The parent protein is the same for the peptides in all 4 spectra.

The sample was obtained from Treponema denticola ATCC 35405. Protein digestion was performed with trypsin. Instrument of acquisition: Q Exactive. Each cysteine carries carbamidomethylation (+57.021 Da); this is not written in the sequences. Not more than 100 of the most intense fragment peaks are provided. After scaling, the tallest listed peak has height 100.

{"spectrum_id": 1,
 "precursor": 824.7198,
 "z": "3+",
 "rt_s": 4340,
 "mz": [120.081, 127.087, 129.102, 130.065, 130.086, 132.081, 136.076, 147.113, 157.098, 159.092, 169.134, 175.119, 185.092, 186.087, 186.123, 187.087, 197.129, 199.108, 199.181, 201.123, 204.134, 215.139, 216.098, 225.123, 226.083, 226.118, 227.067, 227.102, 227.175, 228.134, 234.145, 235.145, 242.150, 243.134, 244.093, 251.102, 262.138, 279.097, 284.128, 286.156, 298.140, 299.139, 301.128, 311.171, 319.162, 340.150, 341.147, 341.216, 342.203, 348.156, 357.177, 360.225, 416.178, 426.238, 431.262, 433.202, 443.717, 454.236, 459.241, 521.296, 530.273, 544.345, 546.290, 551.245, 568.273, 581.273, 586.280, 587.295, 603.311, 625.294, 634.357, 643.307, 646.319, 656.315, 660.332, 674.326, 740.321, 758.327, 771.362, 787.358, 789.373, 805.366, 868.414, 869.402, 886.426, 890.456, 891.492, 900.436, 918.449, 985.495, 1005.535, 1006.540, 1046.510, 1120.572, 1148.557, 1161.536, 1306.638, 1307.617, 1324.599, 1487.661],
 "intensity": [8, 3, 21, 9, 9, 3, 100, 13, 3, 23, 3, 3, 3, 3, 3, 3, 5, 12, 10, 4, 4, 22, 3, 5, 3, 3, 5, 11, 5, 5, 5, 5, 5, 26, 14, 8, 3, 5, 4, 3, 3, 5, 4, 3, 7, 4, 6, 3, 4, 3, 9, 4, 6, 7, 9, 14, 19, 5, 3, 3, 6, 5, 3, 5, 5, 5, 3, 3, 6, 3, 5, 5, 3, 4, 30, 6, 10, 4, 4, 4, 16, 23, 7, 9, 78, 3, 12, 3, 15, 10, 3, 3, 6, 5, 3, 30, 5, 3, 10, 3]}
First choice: KGSWAGSMLQDYYVPEGGLNGDK - 0.99
Fragment matches: 136.076: imm. Y, 886.426: y9, 1161.536: b11, 660.332: y7, 805.366: b8, 159.092: imm. W, 129.102: y1-H2O, 443.717: y9++, 789.373: y8, 918.449: b9, 244.093: internal QD, 433.202: y4, 147.113: y1, 199.108: internal PE-CO, 227.102: internal PE, 1324.599: b12, 985.495: y10, 357.177: internal LQD, 869.402: y9-NH3, 130.086: y1-NH3, 251.102: internal DY-CO, 319.162: y3, 868.414: y9-H2O, 530.273: b5, 341.147: internal PEGG, 416.178: y4-NH3, 674.326: b7, 603.311: y6, 1046.510: b10, 568.273: internal PEGGLN, 197.129: internal VP, 279.097: internal DY, 242.150: internal LQ, 643.307: y7-NH3, 228.134: internal LN, 581.273: b11++, 787.358: b8-H2O, 656.315: y12++, 771.362: y8-H2O, 186.123: b2, 546.290: y5, 1148.557: y11, 587.295: b6, 216.098: internal AGS, 890.456: a9, 1487.661: b13, 262.138: y2, 900.436: b9-H2O, 169.134: internal VP-CO, 586.280: y6-NH3

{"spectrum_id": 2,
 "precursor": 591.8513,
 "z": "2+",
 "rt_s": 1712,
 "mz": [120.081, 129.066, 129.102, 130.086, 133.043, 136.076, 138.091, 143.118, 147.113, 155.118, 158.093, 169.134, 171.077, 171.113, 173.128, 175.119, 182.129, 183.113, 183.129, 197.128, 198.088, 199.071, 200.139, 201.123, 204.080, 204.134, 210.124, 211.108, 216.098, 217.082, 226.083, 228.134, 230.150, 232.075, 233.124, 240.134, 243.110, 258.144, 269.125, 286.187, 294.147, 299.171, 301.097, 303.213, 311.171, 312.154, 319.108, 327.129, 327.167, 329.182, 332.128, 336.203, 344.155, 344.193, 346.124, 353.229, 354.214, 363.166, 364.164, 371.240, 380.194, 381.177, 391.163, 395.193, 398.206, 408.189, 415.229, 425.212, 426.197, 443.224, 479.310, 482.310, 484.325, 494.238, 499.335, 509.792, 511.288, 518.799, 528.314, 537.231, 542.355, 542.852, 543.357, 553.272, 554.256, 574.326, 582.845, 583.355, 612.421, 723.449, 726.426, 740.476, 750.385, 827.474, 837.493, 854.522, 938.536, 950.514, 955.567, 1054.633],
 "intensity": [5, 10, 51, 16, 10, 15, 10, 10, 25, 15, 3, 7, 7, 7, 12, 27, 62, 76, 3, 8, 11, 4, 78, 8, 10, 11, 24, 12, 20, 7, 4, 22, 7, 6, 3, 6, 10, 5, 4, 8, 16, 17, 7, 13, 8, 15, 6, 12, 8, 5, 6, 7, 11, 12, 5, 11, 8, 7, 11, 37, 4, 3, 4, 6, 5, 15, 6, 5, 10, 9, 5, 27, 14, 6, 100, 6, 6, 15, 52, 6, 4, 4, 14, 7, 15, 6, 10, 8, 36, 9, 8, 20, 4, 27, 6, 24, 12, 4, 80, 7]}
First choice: QVTNQLPVRK - 0.99
Fragment matches: 499.335: y4, 955.567: y8, 200.139: a2, 183.113: internal VT-H2O, 129.102: y1-H2O, 612.421: y5, 482.310: y4-NH3, 147.113: y1, 854.522: y7, 210.124: b2-H2O, 228.134: b2, 216.098: internal TN, 740.476: y6, 130.086: y1-NH3, 554.256: b5-NH3, 312.154: b3-NH3, 518.799: b9++, 303.213: y2, 938.536: y8-NH3, 211.108: b2-NH3, 173.128: internal VT-CO, 344.155: internal TNQ, 198.088: internal TN-H2O, 353.229: internal PVR, 582.845: p-H2O++, 426.197: b4-NH3, 243.110: internal NQ, 443.224: b4, 723.449: y6-NH3, 201.123: internal VT, 197.128: internal PV, 311.171: b3-H2O, 286.187: y2-NH3, 169.134: internal PV-CO, 553.272: b5-H2O, 1054.633: y9, 415.229: a4, 837.493: y7-NH3, 509.792: b9-H2O++, 329.182: b3, 425.212: b4-H2O

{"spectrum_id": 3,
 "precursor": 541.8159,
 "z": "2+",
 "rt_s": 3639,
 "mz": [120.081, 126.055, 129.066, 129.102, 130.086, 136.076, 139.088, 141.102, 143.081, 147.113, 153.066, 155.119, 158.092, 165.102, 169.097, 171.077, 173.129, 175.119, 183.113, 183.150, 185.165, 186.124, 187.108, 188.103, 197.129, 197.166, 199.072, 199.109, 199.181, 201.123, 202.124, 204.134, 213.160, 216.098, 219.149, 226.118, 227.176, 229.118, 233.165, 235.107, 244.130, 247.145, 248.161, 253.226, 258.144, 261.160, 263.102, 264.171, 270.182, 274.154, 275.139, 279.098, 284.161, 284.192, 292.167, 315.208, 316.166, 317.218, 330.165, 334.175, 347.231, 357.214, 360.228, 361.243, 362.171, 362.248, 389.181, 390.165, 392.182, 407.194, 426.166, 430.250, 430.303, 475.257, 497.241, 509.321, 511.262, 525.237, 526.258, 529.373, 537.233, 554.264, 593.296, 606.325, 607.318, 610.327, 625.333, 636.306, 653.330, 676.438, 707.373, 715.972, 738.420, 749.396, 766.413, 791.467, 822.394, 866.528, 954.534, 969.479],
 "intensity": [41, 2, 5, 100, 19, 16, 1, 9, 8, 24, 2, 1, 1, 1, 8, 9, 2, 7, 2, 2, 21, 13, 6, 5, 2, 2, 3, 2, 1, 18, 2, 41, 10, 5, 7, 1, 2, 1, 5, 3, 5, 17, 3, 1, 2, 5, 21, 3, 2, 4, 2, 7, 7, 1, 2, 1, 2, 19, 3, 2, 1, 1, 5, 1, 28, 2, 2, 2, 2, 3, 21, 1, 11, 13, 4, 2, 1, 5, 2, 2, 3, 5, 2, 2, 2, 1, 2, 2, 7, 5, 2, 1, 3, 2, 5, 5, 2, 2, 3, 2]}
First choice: KYDFVLLGK - 0.99
Fragment matches: 129.102: y1-H2O, 204.134: y2, 120.081: imm. F, 362.171: internal DFV, 147.113: y1, 426.166: internal YDF, 130.086: y1-NH3, 317.218: y3, 136.076: imm. Y, 475.257: internal DFVL, 186.124: y2-H2O, 430.303: y4, 653.330: b5, 187.108: y2-NH3, 766.413: b6, 360.228: internal FVL, 525.237: internal YDFV, 791.467: y7, 554.264: b4, 676.438: y6, 274.154: b2-H2O, 264.171: a2, 738.420: a6, 954.534: y8, 407.194: b3, 537.233: b4-NH3, 625.333: a5, 390.165: b3-NH3, 529.373: y5, 389.181: b3-H2O, 275.139: b2-NH3, 292.167: b2, 749.396: b6-NH3, 636.306: b5-NH3

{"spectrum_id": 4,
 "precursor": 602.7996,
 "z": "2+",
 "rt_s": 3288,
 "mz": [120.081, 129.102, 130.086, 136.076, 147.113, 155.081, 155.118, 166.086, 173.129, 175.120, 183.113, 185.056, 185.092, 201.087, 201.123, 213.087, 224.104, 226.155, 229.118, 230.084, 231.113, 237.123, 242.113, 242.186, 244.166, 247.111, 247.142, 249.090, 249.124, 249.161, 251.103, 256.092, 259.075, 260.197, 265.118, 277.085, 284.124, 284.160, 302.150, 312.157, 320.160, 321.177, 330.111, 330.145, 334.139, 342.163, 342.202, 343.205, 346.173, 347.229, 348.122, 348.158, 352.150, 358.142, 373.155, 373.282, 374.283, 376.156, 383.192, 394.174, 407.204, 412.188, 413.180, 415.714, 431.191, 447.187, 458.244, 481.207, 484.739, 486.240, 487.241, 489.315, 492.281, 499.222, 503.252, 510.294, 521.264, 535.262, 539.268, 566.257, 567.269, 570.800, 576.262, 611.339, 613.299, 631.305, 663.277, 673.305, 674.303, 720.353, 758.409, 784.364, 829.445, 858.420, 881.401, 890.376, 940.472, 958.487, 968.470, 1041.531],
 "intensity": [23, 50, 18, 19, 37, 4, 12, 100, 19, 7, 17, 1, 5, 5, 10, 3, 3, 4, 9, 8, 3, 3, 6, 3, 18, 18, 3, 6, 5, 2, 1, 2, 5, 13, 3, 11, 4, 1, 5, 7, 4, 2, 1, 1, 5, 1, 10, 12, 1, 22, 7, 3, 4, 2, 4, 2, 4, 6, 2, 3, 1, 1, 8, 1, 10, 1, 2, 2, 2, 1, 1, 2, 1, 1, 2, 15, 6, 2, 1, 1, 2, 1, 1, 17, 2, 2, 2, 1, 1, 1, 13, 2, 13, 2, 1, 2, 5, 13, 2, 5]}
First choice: VM[+15.9949]EAFTYSLK - 0.99
Fragment matches: 129.102: y1-H2O, 147.113: y1, 120.081: imm. F, 347.229: y3, 136.076: imm. Y, 130.086: y1-NH3, 247.111: b2, 183.113: b2-CH4SO, 611.339: y5, 510.294: y4, 260.197: y2, 958.487: y8, 758.409: y6, 829.445: y7, 348.122: internal M[+15.9949]EA, 312.157: b3-CH4SO, 376.156: b3, 1041.531: y9-CH4SO, 302.150: internal AFT-H2O, 940.472: y8-H2O, 334.139: internal TYS-H2O, 320.160: internal AFT, 352.150: internal TYS, 242.186: y2-H2O, 394.174: internal FTY-H2O, 348.158: a3, 383.192: b4-CH4SO, 631.305: b6-CH4SO, 358.142: b3-H2O, 499.222: internal FTYS, 570.800: p-CH4SO++, 330.111: internal M[+15.9949]EA-H2O, 492.281: y4-H2O, 881.401: b8-CH4SO, 447.187: b4, 412.188: internal FTY

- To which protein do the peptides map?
  Protease complex-associated polypeptide (prcA, F7ITJ4).

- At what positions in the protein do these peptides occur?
  QVTNQLPVRK (75-84), KYDFVLLGK (96-104), KGSWAGSMLQDYYVPEGGLNGDK (105-127), VMEAFTYSLK (419-428).

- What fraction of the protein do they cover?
  52 of 639 residues covered (8%).